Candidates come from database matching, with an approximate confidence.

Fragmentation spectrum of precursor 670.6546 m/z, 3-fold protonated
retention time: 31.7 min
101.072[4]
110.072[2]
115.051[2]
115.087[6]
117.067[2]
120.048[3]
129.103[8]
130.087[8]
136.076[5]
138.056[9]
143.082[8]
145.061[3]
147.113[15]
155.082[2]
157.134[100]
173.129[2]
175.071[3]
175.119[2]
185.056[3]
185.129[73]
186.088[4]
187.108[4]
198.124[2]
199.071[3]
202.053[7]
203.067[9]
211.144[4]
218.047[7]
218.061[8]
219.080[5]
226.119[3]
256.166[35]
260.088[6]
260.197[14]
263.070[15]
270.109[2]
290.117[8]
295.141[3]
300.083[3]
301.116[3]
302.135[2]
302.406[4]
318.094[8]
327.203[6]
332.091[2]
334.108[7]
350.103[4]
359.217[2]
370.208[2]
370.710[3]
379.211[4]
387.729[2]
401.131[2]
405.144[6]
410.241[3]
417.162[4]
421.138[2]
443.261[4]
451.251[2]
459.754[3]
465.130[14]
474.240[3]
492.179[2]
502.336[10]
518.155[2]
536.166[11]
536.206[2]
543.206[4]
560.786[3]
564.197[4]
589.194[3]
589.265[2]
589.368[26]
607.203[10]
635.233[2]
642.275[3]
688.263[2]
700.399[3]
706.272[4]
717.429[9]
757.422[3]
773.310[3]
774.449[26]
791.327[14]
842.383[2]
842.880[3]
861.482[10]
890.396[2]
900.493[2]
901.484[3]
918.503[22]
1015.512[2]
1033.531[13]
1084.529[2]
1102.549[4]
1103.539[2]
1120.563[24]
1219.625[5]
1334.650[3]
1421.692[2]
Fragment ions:
* 147.113 = y1 +K
* 260.197 = y2 +L
* 502.336 = y3 +K(gg)
* 589.368 = y4 +S
* 717.429 = y5 +Q
* 359.217 = y5 2+
* 774.449 = y6 +G
* 387.729 = y6 2+
* 861.482 = y7 +S
* 918.503 = y8 +G
* 459.754 = y8 2+
* 1033.531 = y9 +D
* 1120.563 = y10 +S
* 560.786 = y10 2+
* 1219.625 = y11 +V
* 1334.650 = y12 +D
* 1421.692 = y13 +S
* 842.383 = y15 2+ +M(ox)D
* 185.129 = b2 +AL
* 256.166 = b3 +A
* 327.203 = b4 +A
* 474.240 = b5 +M(ox)
* 589.265 = b6 +D
* 791.327 = b8 +SD
* 890.396 = b9 +V
* 129.103 = y1-H2O
* 130.087 = y1-NH3
* 700.399 = y5-NH3
* 757.422 = y6-NH3
* 379.211 = y6-NH3 2+
* 900.493 = y8-H2O
* 901.484 = y8-NH3
* 1015.512 = y9-H2O
* 1102.549 = y10-H2O
* 1103.539 = y10-NH3
* 410.241 = b5-CH4SO
* 773.310 = b8-H2O
* 157.134 = a2
* 115.087 = internal AA-CO
* 117.067 = internal GS-CO
* 143.082 = internal AA
* 145.061 = internal GS
* 175.071 = internal DS-CO
* 185.056 = internal DS-H2O
* 186.088 = internal GQ
* 187.108 = internal VS
* 203.067 = internal DS
* 219.080 = internal AM(ox)
* 260.088 = internal SDG
* 263.070 = internal M(ox)D
* 290.117 = internal AAM(ox)
* 300.083 = internal DSD-H2O
* 302.135 = internal SDV
* 318.094 = internal DSD
* 332.091 = internal M(ox)DS-H2O
* 334.108 = internal AM(ox)D
* 350.103 = internal M(ox)DS
* 405.144 = internal AAM(ox)D
* 417.162 = internal DSDV
* 421.138 = internal AM(ox)DS
* 443.261 = internal SK(gg)L
* 465.130 = internal M(ox)DSD
* 101.072 = Imm-Q
* 842.880 = y15 2+ M+1
First choice: ALAAM(ox)DSDVSDGSGQSK(gg)LK - confident, 99%
PTMs: oxidation on M5 and a diglycine remnant of ubiquitin on K17
Chemical formula: C80H136N24O34S
Theoretical neutral mass: 2008.9371 Da
Precursor error: +2.4 ppm
Cleavages seen: 17 of 18
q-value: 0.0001
Protein match: Tigger transposable element-derived protein 1 (TIGD1, Q96MW7)
Protein positions: 354-372
Precursor neutral mass: 2008.942 Da
Residues the ladder does not order: A1-L2

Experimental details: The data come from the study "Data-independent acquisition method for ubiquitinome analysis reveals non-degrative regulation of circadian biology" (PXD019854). Species sampled: Homo sapiens. Sample conditions: strain: U2OS; material: cells; treatment: MG132 (proteasome inhibitor); dose: 10 µM; time: 4 h; medium: DMEM with 10% fetal bovine serum; extract: diGly (K-ε-GG) antibody enrichment; fraction: pool P2. The protease used was trypsin. Instrument used: Q Exactive. Fragmentation used: HCD.